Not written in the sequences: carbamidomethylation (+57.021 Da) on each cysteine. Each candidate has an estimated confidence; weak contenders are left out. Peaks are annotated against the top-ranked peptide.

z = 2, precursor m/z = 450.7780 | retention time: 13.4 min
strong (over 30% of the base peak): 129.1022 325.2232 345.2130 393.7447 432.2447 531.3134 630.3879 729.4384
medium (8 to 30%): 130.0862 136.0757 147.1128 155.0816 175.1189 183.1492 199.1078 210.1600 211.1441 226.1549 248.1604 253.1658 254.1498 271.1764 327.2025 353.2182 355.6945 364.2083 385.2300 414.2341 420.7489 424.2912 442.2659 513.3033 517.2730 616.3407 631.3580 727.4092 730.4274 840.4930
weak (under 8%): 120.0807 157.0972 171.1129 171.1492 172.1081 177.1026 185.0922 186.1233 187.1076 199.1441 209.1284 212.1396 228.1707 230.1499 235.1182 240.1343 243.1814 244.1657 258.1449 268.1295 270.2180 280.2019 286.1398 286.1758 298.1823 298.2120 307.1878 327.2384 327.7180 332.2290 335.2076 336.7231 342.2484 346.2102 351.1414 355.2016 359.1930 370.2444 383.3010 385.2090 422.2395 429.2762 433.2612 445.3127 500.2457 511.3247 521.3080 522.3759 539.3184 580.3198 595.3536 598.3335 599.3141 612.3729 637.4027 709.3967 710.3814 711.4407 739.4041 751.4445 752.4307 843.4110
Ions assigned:
147.1128  y1 +K
248.1604  y2 +T
345.2130  y3 +P
432.2447  y4 +S
531.3134  y5 +V
630.3879  y6 +V
172.1081  b1 +(carb)-K
271.1764  b2 +V
370.2444  b3 +V
327.2025  b6²⁺ +VSP
129.1022  y1-H2O
130.0862  y1-NH3
230.1499  y2-H2O
414.2341  y4-H2O
513.3033  y5-H2O
612.3729  y6-H2O
711.4407  y7-H2O
253.1658  b2-H2O
254.1498  b2-NH3
353.2182  b3-NH3
226.1549  b4-H2O²⁺
539.3184  b5-NH3
243.1814  a2
342.2484  a3
442.2659  p-NH3²⁺
157.0972  internal SP-CO
171.1129  internal PT-CO
171.1492  internal VV-CO
185.0922  internal SP
187.1076  internal VS
199.1078  internal PT
199.1441  internal VV
268.1295  internal SPT-H2O
286.1398  internal SPT
286.1758  internal VVS
298.2120  internal VVV
385.2090  internal VSPT
Best match: (carb)-KVVVSPTK, probability 99%
Modified residues: carbamylation on the N-terminus; Chemical formula: C40H73N11O12; Precursor mass error: -2.9 ppm; Protein match: Nucleolin (NCL, P19338); Position in protein: 63-70; Precursor neutral mass: 899.541 Da; Order taken from the database: none

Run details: Organism: Homo sapiens. Sample details: clinical group: histologically normal; time: adult; material: natural killer cells; extract: basic reversed-phase peptide fractionation; method: basic reversed-phase fractionation, LTQ Orbitrap Elite; fraction: 17. Enzyme used for proteolysis: trypsin. Fragmented using HCD.